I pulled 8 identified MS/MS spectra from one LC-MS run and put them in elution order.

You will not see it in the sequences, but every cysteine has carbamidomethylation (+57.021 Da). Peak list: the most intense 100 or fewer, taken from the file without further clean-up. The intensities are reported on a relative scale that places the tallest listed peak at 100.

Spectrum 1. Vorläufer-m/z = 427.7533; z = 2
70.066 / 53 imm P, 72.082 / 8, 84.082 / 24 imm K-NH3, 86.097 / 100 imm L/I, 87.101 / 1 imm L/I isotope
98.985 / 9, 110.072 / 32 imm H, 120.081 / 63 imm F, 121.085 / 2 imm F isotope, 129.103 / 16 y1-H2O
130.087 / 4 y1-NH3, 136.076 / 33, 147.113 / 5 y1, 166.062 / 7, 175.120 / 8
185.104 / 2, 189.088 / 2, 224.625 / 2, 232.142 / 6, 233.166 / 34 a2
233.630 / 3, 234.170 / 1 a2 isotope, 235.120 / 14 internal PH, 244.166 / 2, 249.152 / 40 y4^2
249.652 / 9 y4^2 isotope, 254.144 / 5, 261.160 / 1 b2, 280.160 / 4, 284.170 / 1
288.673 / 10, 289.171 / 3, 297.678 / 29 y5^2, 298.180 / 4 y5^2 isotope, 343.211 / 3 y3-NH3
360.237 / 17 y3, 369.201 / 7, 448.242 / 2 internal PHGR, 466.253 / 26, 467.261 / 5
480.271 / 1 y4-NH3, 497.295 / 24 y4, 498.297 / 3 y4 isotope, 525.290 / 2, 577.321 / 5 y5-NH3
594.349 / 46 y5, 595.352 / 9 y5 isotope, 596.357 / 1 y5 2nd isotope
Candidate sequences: {"IFPHGRK": 0.95}
PTMs: none
Order taken from the database: I1-F2, G5-R6

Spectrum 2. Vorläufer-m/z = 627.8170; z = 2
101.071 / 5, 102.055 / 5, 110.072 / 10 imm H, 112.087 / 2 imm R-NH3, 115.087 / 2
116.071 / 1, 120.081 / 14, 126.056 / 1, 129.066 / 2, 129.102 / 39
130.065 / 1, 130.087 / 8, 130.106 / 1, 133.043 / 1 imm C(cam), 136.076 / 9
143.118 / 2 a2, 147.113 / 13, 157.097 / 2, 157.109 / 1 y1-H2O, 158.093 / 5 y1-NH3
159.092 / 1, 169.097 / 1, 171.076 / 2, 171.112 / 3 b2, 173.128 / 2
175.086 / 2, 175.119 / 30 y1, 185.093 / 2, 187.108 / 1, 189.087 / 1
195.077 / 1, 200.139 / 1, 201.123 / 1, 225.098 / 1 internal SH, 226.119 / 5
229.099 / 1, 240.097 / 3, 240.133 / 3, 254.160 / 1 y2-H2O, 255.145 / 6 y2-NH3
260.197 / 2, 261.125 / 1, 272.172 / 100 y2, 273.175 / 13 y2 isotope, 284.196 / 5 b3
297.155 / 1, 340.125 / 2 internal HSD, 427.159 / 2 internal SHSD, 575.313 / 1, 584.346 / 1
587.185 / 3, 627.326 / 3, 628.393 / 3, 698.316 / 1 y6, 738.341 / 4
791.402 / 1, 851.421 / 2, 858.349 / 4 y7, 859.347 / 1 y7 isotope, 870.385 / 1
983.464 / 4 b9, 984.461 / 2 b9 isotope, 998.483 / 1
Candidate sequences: {"LGLLCSHSDPR": 0.98}
PTMs: only the fixed ones
Order taken from the database: L1-G2, S6-D9

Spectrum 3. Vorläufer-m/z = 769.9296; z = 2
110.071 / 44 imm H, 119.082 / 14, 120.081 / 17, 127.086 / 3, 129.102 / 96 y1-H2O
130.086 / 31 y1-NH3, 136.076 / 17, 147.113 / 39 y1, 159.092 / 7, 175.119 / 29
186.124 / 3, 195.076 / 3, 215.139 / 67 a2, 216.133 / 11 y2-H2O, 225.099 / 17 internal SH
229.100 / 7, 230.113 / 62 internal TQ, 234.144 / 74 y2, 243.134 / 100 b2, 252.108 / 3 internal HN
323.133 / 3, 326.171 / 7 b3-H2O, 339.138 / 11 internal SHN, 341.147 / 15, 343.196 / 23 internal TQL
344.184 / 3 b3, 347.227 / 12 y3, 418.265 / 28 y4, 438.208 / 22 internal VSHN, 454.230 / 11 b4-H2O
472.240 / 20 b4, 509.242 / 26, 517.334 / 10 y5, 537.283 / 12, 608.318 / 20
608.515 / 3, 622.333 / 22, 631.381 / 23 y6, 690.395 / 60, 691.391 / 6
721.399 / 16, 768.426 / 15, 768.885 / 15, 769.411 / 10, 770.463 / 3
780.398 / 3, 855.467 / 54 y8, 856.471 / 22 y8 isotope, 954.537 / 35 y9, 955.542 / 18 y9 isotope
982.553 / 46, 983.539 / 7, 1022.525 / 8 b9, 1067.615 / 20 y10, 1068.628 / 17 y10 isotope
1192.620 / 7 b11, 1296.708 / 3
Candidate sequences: {"IETQLVSHNVALSK": 0.99}
PTMs: none
Order taken from the database: I1-E2, S7-H8

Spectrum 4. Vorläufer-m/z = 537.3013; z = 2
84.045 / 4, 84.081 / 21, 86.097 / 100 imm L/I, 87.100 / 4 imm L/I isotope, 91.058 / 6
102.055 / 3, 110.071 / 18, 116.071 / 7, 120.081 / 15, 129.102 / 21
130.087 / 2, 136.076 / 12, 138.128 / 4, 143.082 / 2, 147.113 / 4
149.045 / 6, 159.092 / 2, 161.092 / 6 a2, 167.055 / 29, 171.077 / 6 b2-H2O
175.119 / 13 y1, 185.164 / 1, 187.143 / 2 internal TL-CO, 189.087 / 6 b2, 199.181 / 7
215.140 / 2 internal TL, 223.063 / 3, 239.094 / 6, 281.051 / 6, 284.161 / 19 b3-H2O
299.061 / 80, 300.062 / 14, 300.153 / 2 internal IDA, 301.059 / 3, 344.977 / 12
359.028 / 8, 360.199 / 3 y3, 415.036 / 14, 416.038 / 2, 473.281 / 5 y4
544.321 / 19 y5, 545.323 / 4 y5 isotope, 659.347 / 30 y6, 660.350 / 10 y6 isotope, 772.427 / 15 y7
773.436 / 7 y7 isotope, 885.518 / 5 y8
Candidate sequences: {"STLIDALANR": 0.99}
PTMs: none
Order taken from the database: S1-T2, A8-N9

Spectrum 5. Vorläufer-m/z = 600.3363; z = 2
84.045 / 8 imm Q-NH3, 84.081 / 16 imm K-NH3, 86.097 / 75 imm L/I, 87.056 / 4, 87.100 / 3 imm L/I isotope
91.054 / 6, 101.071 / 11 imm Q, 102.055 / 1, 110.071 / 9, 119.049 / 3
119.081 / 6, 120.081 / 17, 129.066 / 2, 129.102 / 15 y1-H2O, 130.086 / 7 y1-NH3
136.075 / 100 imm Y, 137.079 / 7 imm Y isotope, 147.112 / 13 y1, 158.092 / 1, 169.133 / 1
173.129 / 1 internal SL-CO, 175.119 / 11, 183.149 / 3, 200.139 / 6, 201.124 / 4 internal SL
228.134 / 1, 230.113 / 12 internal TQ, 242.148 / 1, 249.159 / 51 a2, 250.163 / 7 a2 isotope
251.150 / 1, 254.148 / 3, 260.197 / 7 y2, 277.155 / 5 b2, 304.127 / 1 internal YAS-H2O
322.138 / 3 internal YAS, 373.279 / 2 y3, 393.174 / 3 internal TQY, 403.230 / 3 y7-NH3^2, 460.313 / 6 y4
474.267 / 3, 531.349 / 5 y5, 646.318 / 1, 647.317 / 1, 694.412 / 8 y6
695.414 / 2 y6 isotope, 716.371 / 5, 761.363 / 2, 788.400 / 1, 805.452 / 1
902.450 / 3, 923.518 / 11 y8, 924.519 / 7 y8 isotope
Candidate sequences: {"YITQYASLLK": 0.99}
PTMs: none
Order taken from the database: Y1-I2, T3-Q4

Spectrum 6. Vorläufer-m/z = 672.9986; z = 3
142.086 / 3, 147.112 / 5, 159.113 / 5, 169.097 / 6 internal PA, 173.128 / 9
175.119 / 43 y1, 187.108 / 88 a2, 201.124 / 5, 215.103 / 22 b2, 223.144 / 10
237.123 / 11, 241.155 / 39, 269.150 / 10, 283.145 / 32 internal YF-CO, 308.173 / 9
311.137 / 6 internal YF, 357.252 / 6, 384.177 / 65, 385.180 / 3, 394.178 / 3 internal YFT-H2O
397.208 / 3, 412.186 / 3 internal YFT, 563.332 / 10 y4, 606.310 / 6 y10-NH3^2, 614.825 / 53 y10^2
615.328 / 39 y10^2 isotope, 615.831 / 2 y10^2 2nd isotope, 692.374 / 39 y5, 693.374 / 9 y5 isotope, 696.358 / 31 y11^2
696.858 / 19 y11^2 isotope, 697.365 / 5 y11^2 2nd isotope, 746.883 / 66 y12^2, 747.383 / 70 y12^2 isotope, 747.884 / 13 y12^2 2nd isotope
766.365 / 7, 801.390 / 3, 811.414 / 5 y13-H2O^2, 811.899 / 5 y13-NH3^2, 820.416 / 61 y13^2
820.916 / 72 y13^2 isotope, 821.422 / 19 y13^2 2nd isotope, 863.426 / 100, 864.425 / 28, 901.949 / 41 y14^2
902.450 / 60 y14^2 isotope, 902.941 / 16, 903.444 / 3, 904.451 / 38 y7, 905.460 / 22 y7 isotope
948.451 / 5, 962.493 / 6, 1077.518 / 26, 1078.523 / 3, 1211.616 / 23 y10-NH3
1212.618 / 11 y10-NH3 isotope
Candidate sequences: {"DVYFTYPARPDEQIFR": 0.99}
PTMs: none
Order taken from the database: D1-V2, P7-R9, P10-D11, Q13-F15

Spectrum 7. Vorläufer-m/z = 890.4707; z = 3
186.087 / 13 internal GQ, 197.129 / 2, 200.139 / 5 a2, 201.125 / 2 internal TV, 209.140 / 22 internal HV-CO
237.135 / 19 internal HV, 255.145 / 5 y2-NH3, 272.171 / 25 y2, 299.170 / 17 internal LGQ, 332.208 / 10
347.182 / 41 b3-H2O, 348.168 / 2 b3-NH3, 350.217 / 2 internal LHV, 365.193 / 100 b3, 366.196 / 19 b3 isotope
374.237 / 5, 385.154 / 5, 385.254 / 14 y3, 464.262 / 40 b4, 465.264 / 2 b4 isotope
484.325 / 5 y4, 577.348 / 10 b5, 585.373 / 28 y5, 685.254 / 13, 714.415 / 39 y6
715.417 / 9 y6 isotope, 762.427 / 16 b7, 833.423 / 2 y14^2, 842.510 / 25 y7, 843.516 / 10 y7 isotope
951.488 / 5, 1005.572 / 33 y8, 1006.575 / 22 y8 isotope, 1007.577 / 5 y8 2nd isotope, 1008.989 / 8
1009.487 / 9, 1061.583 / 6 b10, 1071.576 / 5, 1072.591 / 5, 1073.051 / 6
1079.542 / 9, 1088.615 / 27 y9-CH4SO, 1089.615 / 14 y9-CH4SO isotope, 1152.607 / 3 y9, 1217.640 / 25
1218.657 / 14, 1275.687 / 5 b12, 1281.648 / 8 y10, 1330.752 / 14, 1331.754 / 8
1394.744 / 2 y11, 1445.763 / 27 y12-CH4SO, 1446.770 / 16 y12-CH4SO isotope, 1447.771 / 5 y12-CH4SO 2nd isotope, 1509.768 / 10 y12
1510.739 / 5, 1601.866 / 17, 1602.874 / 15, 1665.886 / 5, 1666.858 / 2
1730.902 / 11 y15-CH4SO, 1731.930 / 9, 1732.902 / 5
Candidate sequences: {"NLHVLGQIEGVDLEM[Oxidation]YKETVLPR": 0.99}
PTMs: oxidation on M15
Order taken from the database: N1-H3, G6-Q7, I8-E9, P22-R23

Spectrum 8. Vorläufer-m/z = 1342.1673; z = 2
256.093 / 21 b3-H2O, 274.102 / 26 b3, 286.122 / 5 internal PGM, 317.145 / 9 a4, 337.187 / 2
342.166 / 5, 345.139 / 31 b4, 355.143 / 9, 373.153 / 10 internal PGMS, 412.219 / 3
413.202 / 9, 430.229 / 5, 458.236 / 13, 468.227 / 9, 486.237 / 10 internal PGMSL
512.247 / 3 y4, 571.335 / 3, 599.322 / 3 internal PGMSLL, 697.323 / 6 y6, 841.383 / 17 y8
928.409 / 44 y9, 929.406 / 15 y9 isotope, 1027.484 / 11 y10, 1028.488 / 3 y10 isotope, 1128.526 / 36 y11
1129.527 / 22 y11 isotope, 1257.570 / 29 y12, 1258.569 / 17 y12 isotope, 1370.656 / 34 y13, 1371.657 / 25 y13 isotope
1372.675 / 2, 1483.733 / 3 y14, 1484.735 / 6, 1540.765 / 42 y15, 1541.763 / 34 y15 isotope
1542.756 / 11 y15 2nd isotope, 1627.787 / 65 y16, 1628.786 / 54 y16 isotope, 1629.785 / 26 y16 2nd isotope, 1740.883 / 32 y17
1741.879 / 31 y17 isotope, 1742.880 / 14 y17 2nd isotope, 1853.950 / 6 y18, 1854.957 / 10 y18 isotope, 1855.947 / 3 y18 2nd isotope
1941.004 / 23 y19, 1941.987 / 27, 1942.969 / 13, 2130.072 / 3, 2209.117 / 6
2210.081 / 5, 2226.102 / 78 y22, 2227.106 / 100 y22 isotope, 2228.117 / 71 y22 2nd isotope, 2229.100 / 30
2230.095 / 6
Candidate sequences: {"GTDALPGMSLLSGLLETVSGSGQSYSR": 0.99}
PTMs: none
Order taken from the database: G1-D3, P6-M8, G20-S21, G22-Q23, S24-R27

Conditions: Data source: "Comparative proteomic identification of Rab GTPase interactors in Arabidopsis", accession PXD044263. The material is from Arabidopsis thaliana. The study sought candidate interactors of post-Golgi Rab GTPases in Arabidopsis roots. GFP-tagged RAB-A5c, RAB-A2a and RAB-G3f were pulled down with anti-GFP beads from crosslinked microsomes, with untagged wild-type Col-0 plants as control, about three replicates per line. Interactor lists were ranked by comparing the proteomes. Experimental condition: strain: Col-0; material: roots; treatment: naphthyl acetic acid; dose: 5 µM; time: 3 days after treatment (17 days growth); medium: 0.3x Murashige and Skoog, 1% sucrose, liquid; extract: anti-GFP co-immunoprecipitation of crosslinked microsomes. Cleaved with trypsin. MS used: Q Exactive.